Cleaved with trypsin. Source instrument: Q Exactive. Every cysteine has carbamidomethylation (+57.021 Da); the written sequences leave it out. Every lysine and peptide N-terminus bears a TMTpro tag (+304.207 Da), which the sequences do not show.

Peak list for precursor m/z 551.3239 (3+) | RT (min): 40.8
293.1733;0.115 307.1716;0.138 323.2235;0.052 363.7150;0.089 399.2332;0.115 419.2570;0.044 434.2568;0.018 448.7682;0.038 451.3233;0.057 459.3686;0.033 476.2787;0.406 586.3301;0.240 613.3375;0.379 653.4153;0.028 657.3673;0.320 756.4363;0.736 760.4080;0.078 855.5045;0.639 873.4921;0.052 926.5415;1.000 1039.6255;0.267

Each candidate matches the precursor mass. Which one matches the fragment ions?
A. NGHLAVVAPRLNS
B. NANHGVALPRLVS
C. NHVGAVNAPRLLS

NGHLAVVAPRLNS (A).

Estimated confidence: 99%
What each peak is: 586.3301 = y5; 657.3673 = y6; 756.4363 = y7; 855.5045 = y8; 926.5415 = y9; 1039.6255 = y10; 419.2570 = b1; 476.2787 = b2; 613.3375 = b3; 307.1716 = b3^2+; 363.7150 = b4^2+; 399.2332 = b5^2+; 448.7682 = b6^2+